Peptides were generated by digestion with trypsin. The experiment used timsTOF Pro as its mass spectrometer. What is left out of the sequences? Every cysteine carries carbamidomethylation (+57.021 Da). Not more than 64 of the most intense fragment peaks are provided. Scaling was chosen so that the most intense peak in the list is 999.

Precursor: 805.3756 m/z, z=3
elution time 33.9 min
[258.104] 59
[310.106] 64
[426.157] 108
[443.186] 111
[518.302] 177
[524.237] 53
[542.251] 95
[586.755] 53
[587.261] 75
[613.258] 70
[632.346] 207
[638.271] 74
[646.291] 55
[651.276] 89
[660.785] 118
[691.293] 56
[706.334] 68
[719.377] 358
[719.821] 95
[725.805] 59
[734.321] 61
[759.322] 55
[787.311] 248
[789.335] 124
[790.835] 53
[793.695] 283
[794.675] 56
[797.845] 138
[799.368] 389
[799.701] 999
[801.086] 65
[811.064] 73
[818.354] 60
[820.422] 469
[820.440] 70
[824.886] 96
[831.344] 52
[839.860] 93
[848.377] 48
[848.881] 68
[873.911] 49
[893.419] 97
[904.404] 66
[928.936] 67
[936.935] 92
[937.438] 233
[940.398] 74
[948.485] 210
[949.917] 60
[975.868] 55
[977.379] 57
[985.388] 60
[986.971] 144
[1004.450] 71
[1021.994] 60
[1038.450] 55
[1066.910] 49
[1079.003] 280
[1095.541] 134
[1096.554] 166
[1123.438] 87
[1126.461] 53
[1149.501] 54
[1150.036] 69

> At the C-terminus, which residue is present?
Residue: arginine (R).

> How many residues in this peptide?
It has 20 residues.

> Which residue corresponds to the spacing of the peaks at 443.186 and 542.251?
The gap amounts to 99.065; the matching residue is valine (V) at residue mass 99.068.

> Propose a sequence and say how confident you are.
QENAVSHHTWEFQTSNPVFR (confidence 0.99)

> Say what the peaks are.
518.30 y4+, 632.35 y5+, 719.38 y6+, 820.42 y7+, 948.49 y8+, 1095.54 y9+, 824.89 y13++, 893.42 y14++, 936.94 y15++, 1021.99 y17++, 1079.00 y18++, 258.10 b2+, 443.19 b4+, 542.25 b5+, 1004.45 b9+, 797.85 b13++, 848.38 b14++, 426.16 b4-NH3+, 524.24 b5-H2O+, 586.76 b10-H2O++, 587.26 b10-NH3++, 651.28 b11-H2O++, 789.34 b13-NH3++, 839.86 b14-NH3++, 940.40 b16-NH3++, 1038.45 b18-NH3++, 799.37 precursor-H2O+++, 799.70 precursor-NH3+++, 848.88 b14++ isotope

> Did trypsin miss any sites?
There are none.

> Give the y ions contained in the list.
y4, y5, y6, y7, y8, y9, y13, y14, y15, y17 and y18.

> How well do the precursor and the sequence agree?
Calculation gives m/z 805.3806, hence an error of -6.2 ppm.